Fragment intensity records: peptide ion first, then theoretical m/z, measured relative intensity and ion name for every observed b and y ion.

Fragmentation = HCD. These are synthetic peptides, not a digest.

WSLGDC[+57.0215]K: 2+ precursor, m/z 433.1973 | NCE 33
147.113  17% = y1, 274.119  13% = b2, 296.642  1% = y5++, 307.143  100% = y2, 422.170  12% = y3, 444.224  1% = b4,
479.192  65% = y4, 592.276  51% = y5, 679.308  73% = y6

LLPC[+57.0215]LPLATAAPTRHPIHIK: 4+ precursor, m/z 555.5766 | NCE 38
147.113  39% = y1, 227.175  72% = b2, 260.197  65% = y2, 304.200  15% = y5++, 324.228  7% = b3, 366.889  14% = y9+++,
390.568  8% = y10+++, 397.256  95% = y3, 447.930  7% = y12+++, 484.259  17% = b4, 501.304  3% = y8++, 510.340  8% = y4,
541.654  9% = y15+++, 549.830  98% = y9++, 585.349  64% = y10++, 597.343  12% = b5, 607.393  35% = y5, 620.867  70% = y11++,
665.044  5% = y18+++, 671.391  68% = y12++, 694.396  11% = b6, 706.910  55% = y13++, 744.452  8% = y6, 763.452  16% = y14++,
811.978  100% = y15++, 868.520  21% = y16++, 900.553  2% = y7, 948.535  11% = y17++, 1001.600  3% = y8, 1098.653  37% = y9,
1169.690  11% = y10, 1240.727  9% = y11, 1341.775  9% = y12, 1412.812  8% = y13, 1525.896  2% = y14, 1622.949  3% = y15

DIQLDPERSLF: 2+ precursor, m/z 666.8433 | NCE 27
166.086  19% = y1, 229.118  28% = b2, 279.170  6% = y2, 357.177  94% = b3, 366.202  1% = y3, 374.703  6% = y6++,
432.217  1% = y7++, 470.261  17% = b4, 484.246  2% = b8++, 522.303  4% = y4, 527.762  5% = b9++, 552.788  16% = y9++,
584.304  3% = b10++, 585.288  11% = b5, 651.346  2% = y5, 748.399  100% = y6, 863.426  57% = y7, 967.484  3% = b8,
976.510  44% = y8, 1054.516  10% = b9, 1104.568  13% = y9, 1167.600  8% = b10

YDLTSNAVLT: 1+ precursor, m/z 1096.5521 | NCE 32
233.150  4% = y2, 279.098  30% = b2, 392.182  33% = b3, 493.229  32% = b4, 580.261  7% = b5, 694.304  15% = b6,
765.341  100% = b7, 864.410  22% = b8, 977.494  5% = b9

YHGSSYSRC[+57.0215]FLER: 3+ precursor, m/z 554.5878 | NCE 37
175.119  20% = y1, 301.130  26% = b2, 304.162  3% = y2, 358.151  2% = b3, 362.676  1% = y5++, 417.246  3% = y3,
440.727  1% = y6++, 445.183  1% = b4, 484.243  1% = y7++, 532.215  1% = b5, 564.314  4% = y4, 565.774  2% = y8++,
609.290  4% = y9++, 652.806  13% = y10++, 681.317  100% = y11++, 724.345  8% = y5, 749.846  6% = y12++, 880.446  1% = y6

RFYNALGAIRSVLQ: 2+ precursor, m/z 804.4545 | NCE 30
147.076  93% = y1, 260.160  40% = y2, 581.283  15% = b4, 581.828  44% = b10++, 625.344  23% = b11++, 674.878  36% = b12++,
731.420  100% = b13++, 765.404  30% = b6, 843.505  26% = y8, 893.463  35% = b8, 956.589  20% = y9, 1006.547  21% = b9,
1304.732  23% = y12, 1451.801  29% = y13

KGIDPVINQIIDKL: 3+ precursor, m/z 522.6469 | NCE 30
132.102  7% = y1, 186.124  1% = b2, 244.658  2% = y4++, 256.147  1% = b5++, 260.197  19% = y2, 299.208  2% = b3,
301.200  3% = y5++, 305.682  4% = b6++, 362.224  6% = b7++, 365.229  2% = y6++, 375.224  26% = y3, 414.235  23% = b4,
419.245  11% = b8++, 422.250  5% = y7++, 478.792  3% = y8++, 483.274  18% = b9++, 488.308  70% = y4, 511.287  22% = b5,
539.816  3% = b10++, 576.853  1% = y10++, 596.358  1% = b11++, 601.392  33% = y5, 610.356  100% = b6, 653.872  1% = b12++,
717.919  1% = b13++, 723.440  39% = b7, 729.451  9% = y6, 837.483  11% = b8, 843.493  19% = y7, 956.578  6% = y8,
965.541  19% = b9, 1078.625  3% = b10, 1191.710  1% = b11, 1306.737  1% = b12

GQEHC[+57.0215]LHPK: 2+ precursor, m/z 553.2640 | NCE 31
147.113  36% = y1, 244.166  100% = y2, 381.224  6% = y3, 431.685  7% = b7++, 480.211  4% = b8++, 524.753  10% = y8++,
612.219  9% = b5, 725.304  23% = b6, 862.362  62% = b7

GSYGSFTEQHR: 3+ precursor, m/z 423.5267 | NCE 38
145.061  39% = b2, 175.119  100% = y1, 312.178  34% = y2, 335.667  15% = y5++, 440.236  40% = y3, 481.228  15% = y8++,
569.279  50% = y4, 670.327  86% = y5, 817.395  24% = y6